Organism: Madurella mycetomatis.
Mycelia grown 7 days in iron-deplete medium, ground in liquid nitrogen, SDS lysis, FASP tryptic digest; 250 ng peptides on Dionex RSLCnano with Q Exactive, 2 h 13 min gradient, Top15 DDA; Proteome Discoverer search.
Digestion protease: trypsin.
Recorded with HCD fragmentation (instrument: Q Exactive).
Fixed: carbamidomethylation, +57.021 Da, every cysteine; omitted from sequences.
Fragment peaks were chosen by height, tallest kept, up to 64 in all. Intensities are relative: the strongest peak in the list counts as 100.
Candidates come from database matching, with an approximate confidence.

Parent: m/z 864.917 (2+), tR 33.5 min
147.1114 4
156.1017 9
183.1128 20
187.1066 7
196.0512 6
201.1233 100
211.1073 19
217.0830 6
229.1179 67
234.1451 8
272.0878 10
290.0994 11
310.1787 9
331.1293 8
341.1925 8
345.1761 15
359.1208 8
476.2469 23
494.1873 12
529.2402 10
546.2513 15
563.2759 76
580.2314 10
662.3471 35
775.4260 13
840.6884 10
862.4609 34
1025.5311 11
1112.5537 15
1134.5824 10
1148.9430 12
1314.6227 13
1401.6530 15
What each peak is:
m/z 147.11: y_1 +K
m/z 234.15: y_2 +S
m/z 476.25: y_4 +NQ
m/z 563.28: y_5 +S
m/z 662.35: y_6 +V
m/z 775.43: y_7 +L
m/z 862.46: y_8 +S
m/z 1025.53: y_9 +Y
m/z 1112.55: y_10 +S
m/z 1314.62: y_12 +SD
m/z 1401.65: y_13 +S
m/z 229.12: b_2 +EV
m/z 345.18: y_3-NH3
m/z 546.25: y_5-NH3
m/z 211.11: b_2-H2O
m/z 310.18: b_3-H2O
m/z 201.12: a_2
m/z 187.11: internal VS
m/z 272.09: internal SSD-H2O
m/z 290.10: internal SSD
Proposed peptides: {"EVVSSDSYSLVSNQSK": "99%"}
Modifications: none
Elemental formula: C72H117N19O30
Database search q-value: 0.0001
From protein: Rhodopsin domain-containing protein (MMYC01_203048, A0A175W5Z8)
Position in protein: 233-248
Species: Madurella mycetomatis
Observed mass: 1727.819 Da
Order taken from the database: E1-V2, S5-D6, N13-Q14